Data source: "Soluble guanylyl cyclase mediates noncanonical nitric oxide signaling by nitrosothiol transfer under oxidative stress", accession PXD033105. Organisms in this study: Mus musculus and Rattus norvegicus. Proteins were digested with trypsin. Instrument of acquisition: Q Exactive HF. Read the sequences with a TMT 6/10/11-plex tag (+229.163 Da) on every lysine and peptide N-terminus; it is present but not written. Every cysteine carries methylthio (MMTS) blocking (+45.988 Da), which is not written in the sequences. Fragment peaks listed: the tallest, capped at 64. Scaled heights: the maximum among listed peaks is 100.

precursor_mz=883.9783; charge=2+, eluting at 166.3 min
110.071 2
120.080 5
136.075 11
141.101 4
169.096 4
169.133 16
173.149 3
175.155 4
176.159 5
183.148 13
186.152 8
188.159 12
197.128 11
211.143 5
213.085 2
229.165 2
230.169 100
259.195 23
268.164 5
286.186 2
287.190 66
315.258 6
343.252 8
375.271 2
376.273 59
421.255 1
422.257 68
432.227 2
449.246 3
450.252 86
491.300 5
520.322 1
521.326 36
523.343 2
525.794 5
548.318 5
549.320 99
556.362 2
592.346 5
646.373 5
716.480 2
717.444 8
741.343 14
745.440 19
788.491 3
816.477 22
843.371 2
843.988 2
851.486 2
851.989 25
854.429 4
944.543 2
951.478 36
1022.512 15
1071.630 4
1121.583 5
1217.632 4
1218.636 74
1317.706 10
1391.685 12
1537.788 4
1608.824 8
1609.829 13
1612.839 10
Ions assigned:
376.273  y1 +K
491.300  y2 +D
592.346  y3 +T
741.343  y4 +C
854.429  y5 +I
951.478  y6 +P
1022.512  y7 +A
1121.583  y8 +V
1218.636  y9 +P
1317.706  y10 +V
287.190  b1 +G
450.252  b2 +Y
549.320  b3 +V
646.373  b4 +P
745.440  b5 +V
816.477  b6 +A
1391.685  b11
259.195  a1
422.257  a2
521.326  a3
717.444  a5
141.101  internal AP-CO
169.096  internal AP
169.133  internal VP-CO
183.148  internal PI-CO
197.128  internal VP
211.143  internal PI
268.164  internal PVA
136.075  imm Y
230.169  intact tag
Match: GYVPVAPICTDK (99%)
Mods: only the fixed ones | Molecular formula: C74[13C]8H133N15[15N]2O21S2 | Share of listed intensity explained: 84% | Bonds covered: 11 of 11 | Precursor neutral mass: 1765.942 Da | Order not shown by the fragments: none